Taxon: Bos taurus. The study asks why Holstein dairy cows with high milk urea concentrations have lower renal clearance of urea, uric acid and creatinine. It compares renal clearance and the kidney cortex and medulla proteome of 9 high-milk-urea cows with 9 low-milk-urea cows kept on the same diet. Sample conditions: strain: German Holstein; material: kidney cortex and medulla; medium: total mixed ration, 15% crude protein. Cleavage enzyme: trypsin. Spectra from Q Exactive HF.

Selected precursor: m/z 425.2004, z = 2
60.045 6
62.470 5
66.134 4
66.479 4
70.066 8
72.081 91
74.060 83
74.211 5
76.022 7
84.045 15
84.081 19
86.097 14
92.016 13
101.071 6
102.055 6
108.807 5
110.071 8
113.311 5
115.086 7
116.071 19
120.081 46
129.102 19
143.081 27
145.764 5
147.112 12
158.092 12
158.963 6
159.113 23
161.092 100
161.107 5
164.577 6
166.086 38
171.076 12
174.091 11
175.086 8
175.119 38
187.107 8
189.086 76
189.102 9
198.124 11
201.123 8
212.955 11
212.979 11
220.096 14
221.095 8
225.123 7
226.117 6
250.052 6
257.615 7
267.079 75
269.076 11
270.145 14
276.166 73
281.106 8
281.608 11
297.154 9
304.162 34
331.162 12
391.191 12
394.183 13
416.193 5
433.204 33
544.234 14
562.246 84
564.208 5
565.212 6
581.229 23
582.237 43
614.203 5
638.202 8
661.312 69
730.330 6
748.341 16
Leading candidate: TSVEEER [very high]
Mods: none; Precursor error: -1.6 ppm; Share of listed intensity explained: 52%; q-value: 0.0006; Protein match: Large ribosomal subunit protein mL38 (MRPL38, Q3ZBF3); Residues: 115-121
Explained peaks:
- 60.045: imm S
- 72.081: imm V
- 74.060: a1
- 84.045: imm E-H2O
- 102.055: imm E
- 158.092: y1-NH3
- 159.113: int. SV-CO
- 161.092: a2
- 171.076: b2-H2O
- 175.119: y1
- 187.107: int. SV
- 189.086: b2
- 270.145: b3-H2O
- 304.162: y2
- 331.162: y5(2+)
- 416.193: parent-H2O(2+)
- 433.204: y3
- 544.234: y4-H2O
- 562.246: y4
- 661.312: y5
- 730.330: y6-H2O
- 748.341: y6